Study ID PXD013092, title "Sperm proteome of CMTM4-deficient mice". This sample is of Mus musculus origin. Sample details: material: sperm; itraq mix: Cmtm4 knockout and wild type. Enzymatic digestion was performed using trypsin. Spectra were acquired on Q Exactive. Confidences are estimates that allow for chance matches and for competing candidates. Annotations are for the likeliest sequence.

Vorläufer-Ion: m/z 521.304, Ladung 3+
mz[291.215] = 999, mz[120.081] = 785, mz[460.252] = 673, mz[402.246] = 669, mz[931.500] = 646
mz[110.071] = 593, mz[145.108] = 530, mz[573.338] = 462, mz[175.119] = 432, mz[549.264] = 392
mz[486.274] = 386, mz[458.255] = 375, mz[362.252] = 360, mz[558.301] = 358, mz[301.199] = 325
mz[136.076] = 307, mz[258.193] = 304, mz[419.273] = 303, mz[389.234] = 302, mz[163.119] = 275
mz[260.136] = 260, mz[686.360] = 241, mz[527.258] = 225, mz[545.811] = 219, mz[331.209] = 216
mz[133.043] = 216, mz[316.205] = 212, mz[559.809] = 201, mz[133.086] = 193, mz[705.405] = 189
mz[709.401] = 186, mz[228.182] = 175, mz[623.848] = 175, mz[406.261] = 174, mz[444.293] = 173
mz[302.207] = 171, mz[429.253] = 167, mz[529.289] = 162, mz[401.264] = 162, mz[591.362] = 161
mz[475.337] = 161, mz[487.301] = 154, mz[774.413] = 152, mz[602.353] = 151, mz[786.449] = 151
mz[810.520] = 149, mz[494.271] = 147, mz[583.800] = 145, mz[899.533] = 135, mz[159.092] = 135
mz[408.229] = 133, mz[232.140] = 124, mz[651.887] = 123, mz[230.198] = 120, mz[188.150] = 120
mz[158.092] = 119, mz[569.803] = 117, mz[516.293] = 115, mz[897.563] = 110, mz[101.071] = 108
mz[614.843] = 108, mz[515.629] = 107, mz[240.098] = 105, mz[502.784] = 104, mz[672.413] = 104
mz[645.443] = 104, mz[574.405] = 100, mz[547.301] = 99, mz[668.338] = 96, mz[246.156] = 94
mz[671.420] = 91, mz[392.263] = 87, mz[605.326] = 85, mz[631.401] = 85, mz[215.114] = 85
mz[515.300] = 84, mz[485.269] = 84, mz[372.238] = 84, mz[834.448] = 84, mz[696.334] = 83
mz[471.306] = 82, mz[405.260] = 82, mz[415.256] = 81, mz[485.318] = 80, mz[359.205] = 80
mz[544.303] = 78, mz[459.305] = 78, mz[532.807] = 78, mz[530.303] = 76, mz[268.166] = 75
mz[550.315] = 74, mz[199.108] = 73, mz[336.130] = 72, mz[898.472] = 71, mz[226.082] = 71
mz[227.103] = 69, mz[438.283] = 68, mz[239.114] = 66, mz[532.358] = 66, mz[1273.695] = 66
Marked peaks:
* 175.119 = y1 +R
* 232.140 = y2 +G
* 331.209 = y3 +V
* 444.293 = y4 +L
* 591.362 = y5 +F
* 705.405 = y6 +N
* 834.448 = y7 +E
* 931.500 = y8 +P
* 602.353 = y9(2+) +K(itraq4)
* 651.887 = y10(2+) +V
* 260.136 = b1 +(itraq4)-D
* 359.205 = b2 +V
* 631.401 = b3 +K(itraq4)
* 316.205 = b3(2+)
* 429.253 = b5(2+) +PE
* 486.274 = b6(2+) +N
* 559.809 = b7(2+) +F
* 158.092 = y1-NH3
* 215.114 = y2-NH3
* 515.300 = precursor-H2O(3+)
* 515.629 = precursor-NH3(3+)
* 120.081 = immonium F
* 145.108 = tag ion
Plausible peptides:
1) (itraq4)-DVK(itraq4)PENFLVGR [99%]
Formula: C65[13C]6H116N18[15N]2O19
Share of listed intensity explained: 28%
Cleavages seen: 10 of 10
Protein match: Casein kinase I isoform gamma-2 (Csnk1g2, Q8BVP5)
Position in protein: 165-175
Species: Mus musculus
Observed mass: 1560.890 Da
Residues the ladder does not order: none